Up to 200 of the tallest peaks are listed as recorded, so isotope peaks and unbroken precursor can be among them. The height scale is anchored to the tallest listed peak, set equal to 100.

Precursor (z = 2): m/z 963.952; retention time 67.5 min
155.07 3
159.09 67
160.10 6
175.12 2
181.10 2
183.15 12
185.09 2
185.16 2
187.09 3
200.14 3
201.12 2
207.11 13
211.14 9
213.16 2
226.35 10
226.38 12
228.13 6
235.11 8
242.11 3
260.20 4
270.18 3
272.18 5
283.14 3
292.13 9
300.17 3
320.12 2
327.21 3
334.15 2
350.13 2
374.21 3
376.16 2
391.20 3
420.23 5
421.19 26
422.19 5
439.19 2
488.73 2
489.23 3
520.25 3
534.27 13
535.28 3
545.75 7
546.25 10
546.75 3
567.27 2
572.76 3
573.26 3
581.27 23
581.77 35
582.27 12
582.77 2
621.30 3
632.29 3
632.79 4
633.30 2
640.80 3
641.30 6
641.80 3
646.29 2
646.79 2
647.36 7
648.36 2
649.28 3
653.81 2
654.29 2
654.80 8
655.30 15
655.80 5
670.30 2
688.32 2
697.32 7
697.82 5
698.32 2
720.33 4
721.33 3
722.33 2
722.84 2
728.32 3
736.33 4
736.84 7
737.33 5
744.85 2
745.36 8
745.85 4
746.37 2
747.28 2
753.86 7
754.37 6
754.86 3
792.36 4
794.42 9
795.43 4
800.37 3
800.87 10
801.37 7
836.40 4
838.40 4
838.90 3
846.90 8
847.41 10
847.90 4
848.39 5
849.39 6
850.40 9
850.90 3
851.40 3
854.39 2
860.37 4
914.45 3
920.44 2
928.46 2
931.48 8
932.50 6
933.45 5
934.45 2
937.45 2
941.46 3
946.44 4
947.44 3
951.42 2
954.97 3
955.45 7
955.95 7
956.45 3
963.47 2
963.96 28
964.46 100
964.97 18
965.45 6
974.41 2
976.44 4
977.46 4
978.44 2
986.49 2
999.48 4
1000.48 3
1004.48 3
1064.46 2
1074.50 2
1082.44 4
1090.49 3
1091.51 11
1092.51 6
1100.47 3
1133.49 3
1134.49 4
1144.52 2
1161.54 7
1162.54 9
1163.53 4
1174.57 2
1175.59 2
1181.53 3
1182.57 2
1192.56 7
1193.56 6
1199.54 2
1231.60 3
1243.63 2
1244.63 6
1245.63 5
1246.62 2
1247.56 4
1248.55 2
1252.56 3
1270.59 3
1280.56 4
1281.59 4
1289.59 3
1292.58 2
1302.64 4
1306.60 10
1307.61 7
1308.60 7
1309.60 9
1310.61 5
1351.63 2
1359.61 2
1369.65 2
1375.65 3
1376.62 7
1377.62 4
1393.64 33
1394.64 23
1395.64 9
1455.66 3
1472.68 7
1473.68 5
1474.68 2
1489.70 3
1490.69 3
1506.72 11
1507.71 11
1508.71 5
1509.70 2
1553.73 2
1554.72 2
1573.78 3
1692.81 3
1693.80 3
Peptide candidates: {"SFWLSNTC[Carbamidomethyl]HFLNC[Carbamidomethyl]LK": "firm"}
Modified residues: carbamidomethylation on C8 and carbamidomethylation on C13
Elemental formula: C87H127N23O23S2
Calculated monoisotopic mass: 1925.8917 Da
Bonds covered: 13 of 14
Protein: Unconventional myosin-Vc (MYO5C, Q9NQX4)
Residues: 1442-1456
Taxon: Homo sapiens
Peak identities:
- Imm-W, 159.09
- b11, 1393.64
- b3, 421.19
- b11 isotope, 1394.64
- a2, 207.11
- b4, 534.27
- y12, 1506.72
- y12 isotope, 1507.71
- y8, 1091.51
- y13++ isotope, 847.41
- y10, 1306.60
- b11 2nd isotope, 1395.64
- y6, 794.42
- y13++, 846.90
- b2, 235.11
- y7, 931.48
- precursor-NH3++, 955.45
- y10 isotope, 1307.61
- y12++, 753.86
- b11++, 697.32
- y9, 1192.56
- b11-NH3, 1376.62
- precursor-NH3++ isotope, 955.95
- y5, 647.36
- int. LN, 228.13
- y12++ isotope, 754.37
- y8 isotope, 1092.51
- y9 isotope, 1193.56
- Imm-W isotope, 160.10
- int. WL-CO, 272.18
- b11++ isotope, 697.82
- y12 2nd isotope, 1508.71
- y3, 420.23
- b3 isotope, 422.19
- b11-NH3 isotope, 1377.62
- y13++ 2nd isotope, 847.90
- y2, 260.20
- b10, 1280.56
- y6 isotope, 795.43
- b7, 836.40
- y13-NH3++, 838.40
- b9 isotope, 1134.49
- y12-NH3, 1489.70
- int. LN-CO, 200.14
- y13-NH3++ isotope, 838.90
- precursor-NH3++ 2nd isotope, 956.45
- b4 isotope, 535.28
- int. WL, 300.17
- y13, 1692.81
- y12++ 2nd isotope, 754.86
- b5, 621.30
- b9, 1133.49
- y10-NH3, 1289.59
- a10, 1252.56
- y14++, 920.44
- b11-H2O++, 688.32
- y12-H2O++, 744.85
- b11++ 2nd isotope, 698.32
- y5 isotope, 648.36
- y12 3rd isotope, 1509.70
- y10++, 653.81
- y8-NH3, 1074.50
- int. LS, 201.12

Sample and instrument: Taxonomy: Homo sapiens. Experimental condition: strain: MCF7; material: cells; extract: pan-14-3-3 immunoprecipitation. Proteolysis was carried out with trypsin. Fragment spectra were generated by HCD and measured on Orbitrap Exploris 480.